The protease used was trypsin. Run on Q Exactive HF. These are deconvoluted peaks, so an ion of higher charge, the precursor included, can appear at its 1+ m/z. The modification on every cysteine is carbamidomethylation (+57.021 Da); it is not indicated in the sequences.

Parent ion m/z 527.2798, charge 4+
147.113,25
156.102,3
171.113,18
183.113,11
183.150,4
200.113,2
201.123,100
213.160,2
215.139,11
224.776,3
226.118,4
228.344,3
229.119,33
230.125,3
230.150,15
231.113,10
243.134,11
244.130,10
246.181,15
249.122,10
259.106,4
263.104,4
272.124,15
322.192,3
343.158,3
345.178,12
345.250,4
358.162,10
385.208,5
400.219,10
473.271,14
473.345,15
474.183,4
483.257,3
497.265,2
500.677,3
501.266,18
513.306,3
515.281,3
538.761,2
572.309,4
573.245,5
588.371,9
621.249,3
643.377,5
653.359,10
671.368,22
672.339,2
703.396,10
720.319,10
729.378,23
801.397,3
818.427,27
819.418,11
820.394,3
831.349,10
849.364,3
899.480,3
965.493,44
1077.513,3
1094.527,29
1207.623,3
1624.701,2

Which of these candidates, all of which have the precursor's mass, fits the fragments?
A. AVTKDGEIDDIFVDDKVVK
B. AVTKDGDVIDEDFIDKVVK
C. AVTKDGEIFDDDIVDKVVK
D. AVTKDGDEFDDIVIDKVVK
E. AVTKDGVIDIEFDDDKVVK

E
Matching b and y ions: 9 for A, 10 for B, 10 for C, 8 for D and 16 for E.

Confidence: 0.99
Explained peaks: 147.113 = y1 | 246.181 = y2 | 345.250 = y3 | 473.345 = y4 | 588.371 = y5 | 703.396 = y6 | 818.427 = y7 | 965.493 = y8 | 483.257 = y8^2 | 1094.527 = y9 | 1207.623 = y10 | 171.113 = b2 | 515.281 = b5 | 572.309 = b6 | 671.368 = b7 | 899.480 = b9 | 801.397 = y7-17 | 1077.513 = y9-17 | 538.761 = y9-18^2 | 497.265 = b5-18 | 653.359 = b7-18 | 643.377 = a7 | 272.124 = int(DGV) | 345.178 = int(TKD) | 358.162 = int(DIE) | 385.208 = int(DGVI) | 400.219 = int(KDGV) | 474.183 = int(DDDK)